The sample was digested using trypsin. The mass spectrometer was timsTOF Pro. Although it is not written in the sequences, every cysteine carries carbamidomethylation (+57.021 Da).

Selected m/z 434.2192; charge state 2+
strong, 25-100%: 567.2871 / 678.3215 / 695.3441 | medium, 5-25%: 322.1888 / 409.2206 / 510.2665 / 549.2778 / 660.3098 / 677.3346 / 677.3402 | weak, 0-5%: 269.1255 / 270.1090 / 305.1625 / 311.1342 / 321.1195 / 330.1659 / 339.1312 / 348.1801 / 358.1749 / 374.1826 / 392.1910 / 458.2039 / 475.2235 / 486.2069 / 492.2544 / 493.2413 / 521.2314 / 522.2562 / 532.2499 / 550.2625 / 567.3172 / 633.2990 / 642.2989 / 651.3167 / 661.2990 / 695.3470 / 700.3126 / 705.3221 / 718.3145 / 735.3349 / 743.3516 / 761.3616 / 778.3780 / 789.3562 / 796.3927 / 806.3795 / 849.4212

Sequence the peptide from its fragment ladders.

Since the precursor at m/z 434.2192 has charge 2+, its neutral mass is 866.424 Da.

y series, read from the C-terminus, beginning at water plus a proton (19.018):
y2 322.1888: +303.1710 = possibly F + R (order not shown)
y3 409.2206: +87.0318 = S
y4 510.2665: +101.0459 = T
y5 567.2871: +57.0206 = G
y6 695.3470: +128.0599 = Q
y7 796.3927: +101.0457 = T
End of the y ladder to MH+: 71.04 = A

What the steps support is ATQGTS{303.1710}; they leave the rest open.

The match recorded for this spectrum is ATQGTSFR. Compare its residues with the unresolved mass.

Gap 303.1710 -> FR (303.170)
The whole peptide comes to 866.425 Da, against 866.424 measured.

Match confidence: confident
Annotated peaks: 322.1888 [y(2)], 409.2206 [y(3)], 510.2665 [y(4)], 567.2871 [y(5)], 695.3470 [y(6)], 348.1801 [y(6)(2+)], 796.3927 [y(7)], 358.1749 [b(4)], 305.1625 [y(2)-17], 392.1910 [y(3)-17], 492.2544 [y(4)-18], 493.2413 [y(4)-17], 549.2778 [y(5)-18], 550.2625 [y(5)-17], 677.3346 [y(6)-18], 678.3215 [y(6)-17], 778.3780 [y(7)-18]